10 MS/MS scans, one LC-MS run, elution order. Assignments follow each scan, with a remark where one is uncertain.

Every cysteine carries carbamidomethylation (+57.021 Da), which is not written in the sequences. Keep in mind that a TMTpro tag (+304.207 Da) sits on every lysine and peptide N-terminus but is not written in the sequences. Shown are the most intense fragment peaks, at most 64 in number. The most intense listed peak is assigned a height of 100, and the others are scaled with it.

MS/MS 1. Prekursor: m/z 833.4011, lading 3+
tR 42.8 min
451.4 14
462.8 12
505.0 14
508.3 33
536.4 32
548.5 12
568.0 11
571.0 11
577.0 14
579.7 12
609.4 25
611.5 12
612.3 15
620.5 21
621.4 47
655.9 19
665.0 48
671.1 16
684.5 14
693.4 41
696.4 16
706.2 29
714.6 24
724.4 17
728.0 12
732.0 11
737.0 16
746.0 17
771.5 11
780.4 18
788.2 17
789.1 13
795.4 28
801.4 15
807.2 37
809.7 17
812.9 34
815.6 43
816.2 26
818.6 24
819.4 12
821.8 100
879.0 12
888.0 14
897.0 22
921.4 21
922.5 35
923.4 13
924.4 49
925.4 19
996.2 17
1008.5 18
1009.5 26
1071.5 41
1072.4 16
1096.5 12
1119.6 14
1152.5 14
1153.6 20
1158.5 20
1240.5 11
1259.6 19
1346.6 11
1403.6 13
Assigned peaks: 451.4 y(1); 508.3 y(2); 609.4 y(3); 807.2 y(5); 921.4 y(6); 1008.5 y(7); 548.5 y(8)(2+); 1152.5 y(9); 577.0 y(9)(2+); 620.5 y(10)(2+); 671.1 y(11)(2+); 714.6 y(12)(2+); 788.2 y(13)(2+); 696.4 b(4); 795.4 b(5); 924.4 b(6); 1071.5 b(7); 536.4 b(7)(2+); 1158.5 b(8); 1259.6 b(9); 1346.6 b(10); 1403.6 b(11); 746.0 b(12)(2+); 897.0 b(15)(2+); 996.2 b(17)(2+); 621.4 b(9)-H2O(2+); 665.0 b(10)-H2O(2+); 693.4 b(11)-H2O(2+); 737.0 b(12)-H2O(2+); 780.4 b(13)-H2O(2+); 888.0 b(15)-H2O(2+); 925.4 b(6) iso1; 1072.4 b(7) iso1
Top candidate: SCSGVEFSTSGSSNTD[Dehydrated]TGK 60%; alternatively SCSGVEFSTSGSSNT[Dehydrated]DTGK 25%
Protein's organism: Homo sapiens; Observed mass: 2497.181 Da

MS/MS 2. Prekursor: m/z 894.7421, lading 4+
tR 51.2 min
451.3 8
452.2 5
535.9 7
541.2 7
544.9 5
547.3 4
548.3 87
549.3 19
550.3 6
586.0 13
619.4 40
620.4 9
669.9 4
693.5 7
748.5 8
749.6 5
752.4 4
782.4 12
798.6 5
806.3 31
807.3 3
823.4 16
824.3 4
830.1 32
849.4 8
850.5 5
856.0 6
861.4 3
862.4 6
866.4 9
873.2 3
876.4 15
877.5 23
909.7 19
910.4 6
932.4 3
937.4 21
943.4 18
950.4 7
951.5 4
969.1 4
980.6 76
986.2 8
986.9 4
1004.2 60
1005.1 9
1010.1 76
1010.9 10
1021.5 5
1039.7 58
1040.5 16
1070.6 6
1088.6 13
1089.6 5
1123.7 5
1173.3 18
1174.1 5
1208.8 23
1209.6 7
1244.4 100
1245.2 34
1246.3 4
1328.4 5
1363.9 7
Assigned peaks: 451.3 y(1); 548.3 y(2); 619.4 y(3); 748.5 y(4); 849.4 y(5); 1088.6 y(8); 544.9 y(8)(2+); 586.0 b(9)(2+); 1004.2 b(18)(2+); 1039.7 b(19)(2+); 1123.7 b(21)(2+); 1173.3 b(22)(2+); 1208.8 b(23)(2+); 1244.4 b(24)(2+); 1328.4 b(26)(2+); 1363.9 b(27)(2+); 1070.6 y(8)-H2O; 549.3 y(2) iso1; 620.4 y(3) iso1; 850.5 y(5) iso1; 1089.6 y(8) iso1
Top candidate: ALQRPSAAAPQAEN[Deamidated]GPAAAPAVAAPAATEAPK with an M+1 precursor 90%
Bond coverage: 13 of 31; Protein's organism: Homo sapiens; Observed mass: 3574.939 Da (M+1 peak)

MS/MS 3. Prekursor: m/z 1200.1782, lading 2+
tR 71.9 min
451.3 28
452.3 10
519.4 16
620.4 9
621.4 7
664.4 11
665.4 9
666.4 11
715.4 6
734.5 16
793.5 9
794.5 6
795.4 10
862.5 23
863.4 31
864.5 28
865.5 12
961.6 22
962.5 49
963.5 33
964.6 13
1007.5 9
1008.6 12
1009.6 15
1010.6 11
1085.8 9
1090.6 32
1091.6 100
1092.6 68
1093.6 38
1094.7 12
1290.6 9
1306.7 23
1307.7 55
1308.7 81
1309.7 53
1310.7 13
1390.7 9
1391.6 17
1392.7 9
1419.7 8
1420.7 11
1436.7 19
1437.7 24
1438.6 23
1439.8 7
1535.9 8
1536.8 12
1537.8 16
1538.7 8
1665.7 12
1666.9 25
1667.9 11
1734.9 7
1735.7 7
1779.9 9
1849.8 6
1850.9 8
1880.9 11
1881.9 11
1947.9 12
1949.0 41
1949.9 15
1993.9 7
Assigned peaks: 451.3 y(1); 734.5 y(4); 863.4 y(5); 962.5 y(6); 1090.6 y(7); 1290.6 y(9); 1993.9 y(16); 1437.7 b(11); 1536.8 b(12); 1665.7 b(13); 1949.0 b(16); 620.4 y(3)-NH3; 961.6 b(7)-NH3; 1091.6 b(8)-H2O; 1419.7 b(11)-H2O; 1420.7 b(11)-NH3; 1734.9 a(14); 452.3 y(1) iso1; 963.5 y(6) iso1; 1092.6 b(8)-H2O iso1; 1438.6 b(11) iso1; 1949.9 b(16) iso1
Top candidate: TAAFVLAMLSQVEPAN[Deamidated]K 85%; alternatively TAAFVLALMSQVEPAN[Deamidated]K 10%
Precursor mass error: -0.4 ppm; Bond coverage: 7 of 16; Protein's organism: Homo sapiens; Observed mass: 2398.342 Da

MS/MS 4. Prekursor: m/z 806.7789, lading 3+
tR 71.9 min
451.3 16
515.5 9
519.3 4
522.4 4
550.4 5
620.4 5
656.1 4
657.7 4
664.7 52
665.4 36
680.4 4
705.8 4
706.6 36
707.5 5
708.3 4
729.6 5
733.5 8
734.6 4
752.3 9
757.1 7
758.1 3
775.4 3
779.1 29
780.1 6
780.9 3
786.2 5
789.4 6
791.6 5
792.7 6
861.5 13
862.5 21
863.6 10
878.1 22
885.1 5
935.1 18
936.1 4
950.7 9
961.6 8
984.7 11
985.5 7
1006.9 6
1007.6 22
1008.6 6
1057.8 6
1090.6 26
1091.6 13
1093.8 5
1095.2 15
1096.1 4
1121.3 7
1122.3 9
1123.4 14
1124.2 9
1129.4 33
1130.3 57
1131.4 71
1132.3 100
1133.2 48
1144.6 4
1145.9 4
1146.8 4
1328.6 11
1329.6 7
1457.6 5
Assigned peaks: no ion series assigned
Top candidate: no reliable match
Observed mass: 2417.315 Da

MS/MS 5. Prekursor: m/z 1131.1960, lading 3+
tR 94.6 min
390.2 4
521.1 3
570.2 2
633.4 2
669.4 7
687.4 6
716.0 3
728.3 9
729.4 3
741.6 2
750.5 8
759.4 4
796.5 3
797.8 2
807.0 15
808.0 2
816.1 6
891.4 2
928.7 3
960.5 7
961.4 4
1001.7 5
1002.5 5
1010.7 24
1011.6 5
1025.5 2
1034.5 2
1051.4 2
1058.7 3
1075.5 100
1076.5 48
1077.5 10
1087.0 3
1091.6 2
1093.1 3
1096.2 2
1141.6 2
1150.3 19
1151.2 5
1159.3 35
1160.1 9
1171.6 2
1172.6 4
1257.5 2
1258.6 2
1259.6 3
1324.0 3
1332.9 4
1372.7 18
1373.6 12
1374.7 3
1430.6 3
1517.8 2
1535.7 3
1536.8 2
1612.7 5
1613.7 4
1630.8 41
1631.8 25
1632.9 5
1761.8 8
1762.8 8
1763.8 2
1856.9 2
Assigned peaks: 728.3 y(7); 891.4 y(8); 1075.5 y(10); 1372.7 y(13); 1535.7 y(14); 1761.8 y(16); 633.4 b(3); 796.5 b(4); 1025.5 b(6); 1172.6 b(7); 1259.6 b(8); 1430.6 b(10); 1517.8 b(11); 1630.8 b(12); 1856.9 b(14); 1010.7 b(15)(2+); 1159.3 b(18)(2+); 960.5 y(9)-H2O; 1257.5 y(12)-H2O; 1612.7 b(12)-H2O; 807.0 b(12)-H2O(2+); 1150.3 b(18)-H2O(2+); 729.4 y(7) iso1; 1076.5 y(10) iso1; 1373.6 y(13) iso1; 1631.8 b(12) iso1; 1762.8 y(16) iso1
Top candidate: EAQYNN[Deamidated]FSGNSLPEYPTVPSYPGSGQWP 45%; alternatively EAQYN[Deamidated]NFSGNSLPEYPTVPSYPGSGQWP 40%
Protein's organism: Homo sapiens; Observed mass: 3390.566 Da

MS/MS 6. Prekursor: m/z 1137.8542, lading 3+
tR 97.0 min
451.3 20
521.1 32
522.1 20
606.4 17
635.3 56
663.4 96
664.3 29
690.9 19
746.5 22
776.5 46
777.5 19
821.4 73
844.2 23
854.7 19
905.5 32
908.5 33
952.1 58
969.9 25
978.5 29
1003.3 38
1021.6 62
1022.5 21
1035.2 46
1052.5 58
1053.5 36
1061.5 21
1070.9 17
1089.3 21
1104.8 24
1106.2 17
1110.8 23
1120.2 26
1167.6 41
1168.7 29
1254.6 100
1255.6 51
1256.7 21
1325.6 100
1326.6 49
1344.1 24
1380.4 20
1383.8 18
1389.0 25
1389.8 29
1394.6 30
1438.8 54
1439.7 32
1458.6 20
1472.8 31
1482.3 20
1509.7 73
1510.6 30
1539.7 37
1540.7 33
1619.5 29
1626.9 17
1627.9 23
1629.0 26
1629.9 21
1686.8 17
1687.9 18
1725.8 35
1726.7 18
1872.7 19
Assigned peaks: 451.3 y(3); 905.5 y(7); 1383.8 y(11); 606.4 y(15)(3+); 1389.0 y(24)(2+); 635.3 b(4); 821.4 b(6); 1021.6 b(8); 690.9 b(11)(2+); 1089.3 b(27)(3+); 1725.8 b(14)-H2O; 908.5 b(7) or y(15)(2+); 1022.5 b(8) iso1; 1726.7 b(14)-H2O iso1
Top candidate: ASGDGESLDEDSEFTLASDFEIGHFFRE 85%
Precursor mass error: +0.6 ppm; Bond coverage: 9 of 27; Protein's organism: Homo sapiens; Observed mass: 3410.541 Da

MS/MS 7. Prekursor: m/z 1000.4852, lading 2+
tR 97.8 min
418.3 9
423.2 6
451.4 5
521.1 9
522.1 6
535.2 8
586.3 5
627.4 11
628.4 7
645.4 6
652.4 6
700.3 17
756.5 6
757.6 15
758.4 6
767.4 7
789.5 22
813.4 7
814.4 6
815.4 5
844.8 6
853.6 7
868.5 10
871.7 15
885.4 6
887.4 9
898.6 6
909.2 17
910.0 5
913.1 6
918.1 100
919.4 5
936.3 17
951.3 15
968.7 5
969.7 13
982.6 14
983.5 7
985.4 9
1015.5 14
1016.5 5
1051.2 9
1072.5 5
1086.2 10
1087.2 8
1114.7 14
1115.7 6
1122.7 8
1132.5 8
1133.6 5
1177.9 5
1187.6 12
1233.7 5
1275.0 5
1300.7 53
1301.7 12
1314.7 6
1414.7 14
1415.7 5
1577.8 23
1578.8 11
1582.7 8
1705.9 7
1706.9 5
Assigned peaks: 423.2 y(3); 586.3 y(4); 700.3 y(5); 813.4 y(6); 985.4 y(8); 1132.5 y(9); 1582.7 y(13); 418.3 b(1); 652.4 b(3); 767.4 b(4); 868.5 b(5); 1015.5 b(6); 1072.5 b(7); 1187.6 b(8); 1300.7 b(9); 1414.7 b(10); 1577.8 b(11); 1705.9 b(12); 1016.5 b(6) iso1; 1133.6 y(9) iso1; 1301.7 b(9) iso1; 1415.7 b(10) iso1; 1578.8 b(11) iso1; 1706.9 b(12) iso1
Top candidate: IYADTFGDINYQEF 99%
Precursor mass error: +1.1 ppm; Bond coverage: 11 of 13; Protein's organism: Homo sapiens; Observed mass: 1998.956 Da

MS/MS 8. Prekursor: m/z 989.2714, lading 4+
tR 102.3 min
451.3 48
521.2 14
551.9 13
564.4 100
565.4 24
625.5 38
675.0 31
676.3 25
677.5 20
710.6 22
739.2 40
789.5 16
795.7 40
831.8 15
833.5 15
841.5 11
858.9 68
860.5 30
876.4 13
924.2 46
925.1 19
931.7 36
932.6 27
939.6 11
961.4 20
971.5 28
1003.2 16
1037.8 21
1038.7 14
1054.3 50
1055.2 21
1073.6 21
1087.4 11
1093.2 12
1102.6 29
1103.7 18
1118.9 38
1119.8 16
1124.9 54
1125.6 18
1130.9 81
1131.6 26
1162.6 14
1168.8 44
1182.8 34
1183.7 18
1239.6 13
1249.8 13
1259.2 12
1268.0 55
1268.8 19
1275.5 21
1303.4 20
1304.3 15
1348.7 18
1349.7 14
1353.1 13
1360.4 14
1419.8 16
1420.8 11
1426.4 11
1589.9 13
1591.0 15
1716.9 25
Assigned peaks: 451.3 y(1); 564.4 y(2); 831.8 y(12)(2+); 931.7 y(14)(2+); 1054.3 y(17)(2+); 1118.9 y(18)(2+); 1182.8 y(19)(2+); 1239.6 y(20)(2+); 1268.0 y(21)(2+); 1303.4 y(22)(2+); 1353.1 y(23)(2+); 1426.4 y(24)(2+); 833.5 b(6); 1102.6 b(9); 1249.8 b(10); 625.5 b(10)(2+); 1348.7 b(11); 1419.8 b(12); 710.6 b(12)(2+); 1589.9 b(14); 795.7 b(14)(2+); 924.2 b(16)(2+); 1003.2 b(18)(2+); 1275.5 b(23)(2+); 1360.4 b(25)(2+); 971.5 b(8)-H2O; 1037.8 b(19)-H2O(2+); 565.4 y(2) iso1; 1103.7 b(9) iso1; 1349.7 b(11) iso1; 1420.8 b(12) iso1; 1591.0 b(14) iso1
Top candidate: LAGGN[Deamidated]DVGIFVAGIQEGTSAEQEGLQEGDQILK with an M+1 precursor 80%; alternatively LAGGN[Deamidated]DVGIFVAGIQEGTSAEQ[Deamidated]EGLQEGDQILK 5%
Protein's organism: Homo sapiens; Observed mass: 3953.056 Da (M+1 peak)

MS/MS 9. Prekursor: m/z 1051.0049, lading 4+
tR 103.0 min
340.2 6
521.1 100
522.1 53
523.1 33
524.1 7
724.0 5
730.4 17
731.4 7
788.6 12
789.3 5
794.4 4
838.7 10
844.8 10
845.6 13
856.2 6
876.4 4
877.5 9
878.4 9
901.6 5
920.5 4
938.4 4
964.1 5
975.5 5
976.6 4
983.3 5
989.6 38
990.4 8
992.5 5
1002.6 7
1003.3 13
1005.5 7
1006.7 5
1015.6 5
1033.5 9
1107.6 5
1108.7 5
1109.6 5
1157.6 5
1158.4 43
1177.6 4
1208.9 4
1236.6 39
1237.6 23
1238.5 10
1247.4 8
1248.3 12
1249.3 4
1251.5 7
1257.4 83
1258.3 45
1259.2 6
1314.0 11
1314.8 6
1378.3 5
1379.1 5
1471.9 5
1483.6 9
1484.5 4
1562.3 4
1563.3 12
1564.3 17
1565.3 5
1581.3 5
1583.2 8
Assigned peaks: 730.4 y(7); 877.5 y(8); 1005.5 y(9); 1177.6 y(11); 1208.9 y(23)(2+); 1257.4 y(24)(2+); 1314.0 y(25)(2+); 1378.3 y(26)(2+); 1483.6 y(28)(2+); 878.4 b(5); 992.5 b(6); 1107.6 b(7); 1236.6 b(8); 788.6 b(11)(2+); 1563.3 b(26)(2+); 1248.3 y(24)-H2O(2+); 975.5 b(6)-NH3; 1247.4 b(20)-H2O(2+); 1237.6 b(8) iso1
Top candidate: VTEDENDEPIEIPSEDDGTVLLSTVTAQFPGACGLR with a sodium ion in place of a proton (+21.982 Da); the site is not settled 40%
Observed mass: 4199.990 Da

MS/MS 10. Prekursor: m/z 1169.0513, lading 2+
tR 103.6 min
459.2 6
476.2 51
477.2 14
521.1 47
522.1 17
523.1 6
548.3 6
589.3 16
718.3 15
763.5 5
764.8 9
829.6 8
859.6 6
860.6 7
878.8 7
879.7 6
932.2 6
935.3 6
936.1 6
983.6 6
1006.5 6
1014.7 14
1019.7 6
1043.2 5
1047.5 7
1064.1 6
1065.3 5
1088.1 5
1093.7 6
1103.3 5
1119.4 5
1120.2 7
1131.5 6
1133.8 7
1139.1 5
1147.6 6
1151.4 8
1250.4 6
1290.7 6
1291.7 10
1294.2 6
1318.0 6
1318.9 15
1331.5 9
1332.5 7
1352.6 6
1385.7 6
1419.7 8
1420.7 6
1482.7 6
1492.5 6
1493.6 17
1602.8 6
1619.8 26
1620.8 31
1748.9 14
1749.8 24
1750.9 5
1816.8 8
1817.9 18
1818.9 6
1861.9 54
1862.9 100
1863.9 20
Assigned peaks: 476.2 y(4); 589.3 y(5); 718.3 y(6); 1047.5 y(9); 1290.7 b(9); 1419.7 b(10); 1619.8 b(12); 1748.9 b(13); 1861.9 b(14); 459.2 y(4)-NH3; 1602.8 b(12)-NH3; 477.2 y(4) iso1; 1420.7 b(10) iso1; 1620.8 b(12) iso1
Top candidate: EYFGGFGEVESIELPMDN 85%
Precursor mass error: +1.6 ppm; Bond coverage: 5 of 17; Protein's organism: Homo sapiens; Observed mass: 2336.088 Da

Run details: The sample under study is from Homo sapiens. Sample conditions: material: retina (macular punch inferior to fovea); mixed in multiplex: post-mortem interval 12 h and 18 h, 7 donors; fraction: high pH fraction 22% acetonitrile. enzyme=trypsin. Peptides were fragmented with CID and the spectra were recorded on Orbitrap Eclipse. The fragment scans are low resolution (about ±0.5 m/z).